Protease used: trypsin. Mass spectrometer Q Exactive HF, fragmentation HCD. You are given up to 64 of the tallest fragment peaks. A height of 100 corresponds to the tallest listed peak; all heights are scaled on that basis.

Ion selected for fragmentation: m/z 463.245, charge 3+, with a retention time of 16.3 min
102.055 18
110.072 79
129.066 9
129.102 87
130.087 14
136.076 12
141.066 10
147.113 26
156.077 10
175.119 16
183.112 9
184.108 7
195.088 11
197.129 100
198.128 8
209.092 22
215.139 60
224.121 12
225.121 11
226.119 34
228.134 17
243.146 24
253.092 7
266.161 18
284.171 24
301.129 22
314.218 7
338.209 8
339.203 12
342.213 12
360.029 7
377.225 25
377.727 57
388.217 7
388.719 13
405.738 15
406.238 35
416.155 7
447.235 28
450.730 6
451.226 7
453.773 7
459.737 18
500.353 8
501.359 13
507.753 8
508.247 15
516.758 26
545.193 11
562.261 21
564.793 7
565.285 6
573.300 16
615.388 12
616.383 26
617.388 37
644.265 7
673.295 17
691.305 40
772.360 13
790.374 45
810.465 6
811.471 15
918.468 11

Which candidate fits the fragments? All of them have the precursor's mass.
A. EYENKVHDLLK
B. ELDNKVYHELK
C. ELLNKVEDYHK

C: ELLNKVEDYHK. Number of matched b and y ions: 1 for A, 2 for B and 11 for C.

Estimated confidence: very strong
Peak assignments: {"102.055": "a1", "110.072": "H immonium", "129.102": "y1-H2O", "130.087": "y1-NH3", "136.076": "Y immonium", "147.113": "y1", "215.139": "a2", "224.121": "y3^2", "225.121": "b2-H2O", "228.134": "int(LN)", "243.146": "int(NK)", "266.161": "y2-H2O", "284.171": "y2", "301.129": "int(YH)", "338.209": "b3-H2O", "342.213": "int(NKV)", "416.155": "int(DYH)", "447.235": "y3", "450.730": "y7-H2O^2", "451.226": "y7-NH3^2", "459.737": "y7^2", "507.753": "y8-H2O^2", "508.247": "y8-NH3^2", "516.758": "y8^2", "562.261": "y4", "564.793": "y9-NH3^2", "573.300": "y9^2", "673.295": "y5-H2O", "691.305": "y5", "772.360": "y6-H2O", "790.374": "y6", "918.468": "y7"}